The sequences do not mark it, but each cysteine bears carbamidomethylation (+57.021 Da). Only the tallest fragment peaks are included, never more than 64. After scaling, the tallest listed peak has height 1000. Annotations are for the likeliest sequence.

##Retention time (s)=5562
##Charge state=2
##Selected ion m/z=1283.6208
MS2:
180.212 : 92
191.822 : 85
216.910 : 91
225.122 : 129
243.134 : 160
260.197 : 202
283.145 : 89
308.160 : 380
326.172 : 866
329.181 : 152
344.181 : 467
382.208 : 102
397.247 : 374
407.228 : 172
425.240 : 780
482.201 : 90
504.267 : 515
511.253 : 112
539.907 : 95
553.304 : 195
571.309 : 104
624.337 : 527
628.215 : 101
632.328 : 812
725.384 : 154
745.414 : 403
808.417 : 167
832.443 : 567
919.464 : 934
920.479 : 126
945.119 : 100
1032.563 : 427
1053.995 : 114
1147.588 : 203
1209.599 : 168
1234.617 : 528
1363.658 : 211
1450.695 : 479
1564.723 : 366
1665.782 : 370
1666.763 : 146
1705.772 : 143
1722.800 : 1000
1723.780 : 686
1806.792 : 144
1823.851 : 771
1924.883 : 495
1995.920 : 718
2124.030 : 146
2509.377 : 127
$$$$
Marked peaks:
* 260.197 = y(2)
* 504.267 = y(4)
* 632.328 = y(5)
* 745.414 = y(6)
* 832.443 = y(7)
* 919.464 = y(8)
* 1032.563 = y(9)
* 1147.588 = y(10)
* 1234.617 = y(11)
* 1363.658 = y(12)
* 1450.695 = y(13)
* 1564.723 = y(14)
* 1665.782 = y(15)
* 1722.800 = y(16)
* 1823.851 = y(17)
* 1924.883 = y(18)
* 1995.920 = y(19)
* 243.134 = b(2)
* 344.181 = b(3)
* 571.309 = b(5)
* 1705.772 = y(16)-NH3
* 1053.995 = y(20)-NH3++
* 225.122 = b(2)-H2O
* 326.172 = b(3)-H2O
* 425.240 = b(4)-H2O
* 553.304 = b(5)-H2O
* 624.337 = b(6)-H2O
* 725.384 = b(7)-H2O
* 329.181 = int TVQ
Top candidate: ELTVQATTGTNSESDLSSIQDEIK
Probability: 99%
Other contenders: none
PTMs: none
Chemical formula: C105H176N28O46
Error: -0.9 ppm
Bond coverage: 19 of 23
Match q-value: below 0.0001
Observed mass: 2565.227 Da
Order not fixed by the main ion series: E1-L2, V4-Q5, D21-E22, I23-K24

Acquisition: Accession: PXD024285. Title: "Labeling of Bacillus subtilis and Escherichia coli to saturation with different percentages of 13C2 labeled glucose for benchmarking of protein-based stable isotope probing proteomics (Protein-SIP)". Species listed for the study: Escherichia coli and Bacillus subtilis subsp. subtilis 6051-HGW. Conditions of this sample: strain: K12; material: cells; medium: M9 minimal medium with glucose; treatment: glucose-2-13C labeling; dose: 0% 13C2 glucose (natural abundance). The proteins underwent trypsin digestion. These are HCD spectra acquired on Q Exactive Plus.